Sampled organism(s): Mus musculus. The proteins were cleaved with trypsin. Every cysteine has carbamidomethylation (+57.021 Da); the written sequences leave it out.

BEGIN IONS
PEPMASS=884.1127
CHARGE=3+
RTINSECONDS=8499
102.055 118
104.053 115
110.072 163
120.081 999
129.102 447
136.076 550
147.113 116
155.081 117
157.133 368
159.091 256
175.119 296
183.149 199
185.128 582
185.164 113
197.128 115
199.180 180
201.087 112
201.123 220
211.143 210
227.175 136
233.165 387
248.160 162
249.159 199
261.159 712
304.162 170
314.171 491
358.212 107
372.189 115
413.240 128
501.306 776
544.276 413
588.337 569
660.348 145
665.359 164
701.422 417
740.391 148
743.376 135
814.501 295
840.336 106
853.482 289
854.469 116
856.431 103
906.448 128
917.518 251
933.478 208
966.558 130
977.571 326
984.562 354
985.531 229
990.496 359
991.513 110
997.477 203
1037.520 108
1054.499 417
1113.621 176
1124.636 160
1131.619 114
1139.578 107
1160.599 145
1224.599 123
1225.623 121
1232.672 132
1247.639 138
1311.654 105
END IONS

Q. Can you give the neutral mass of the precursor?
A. Using (m/z − 1.00728) × 3, the mass is 2649.316 Da.

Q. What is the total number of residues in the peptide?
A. Residues: 22.

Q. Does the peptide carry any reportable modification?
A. Yes. Modification list: oxidation on M6.

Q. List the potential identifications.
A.
- LAEVWM(+15.99)DEFKNFFYIISPGVTK 0.99

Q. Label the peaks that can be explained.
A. 120.081: imm(F), 501.306: y5+, 185.128: b2+, 588.337: y6+, 136.076: imm(Y), 314.171: b3+, 129.102: y1-H2O+, 701.422: y7+, 157.133: a2+, 977.571: y9+, 814.501: y8+, 159.091: imm(W), 201.123: internal IS, 199.180: internal II-CO, 248.160: y2+, 1124.636: y10+, 227.175: internal II, 413.240: b4+, 1224.599: y20-H2O++, 102.055: imm(E), 155.081: internal PG, 147.113: y1+, 104.053: imm(M), 201.087: internal AE

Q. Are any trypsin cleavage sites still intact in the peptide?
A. Yes; the enzyme missed 1, after K10.

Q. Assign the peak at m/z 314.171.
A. m/z 314.171 = b3+; the first 3 residues (LAE), charge 1+.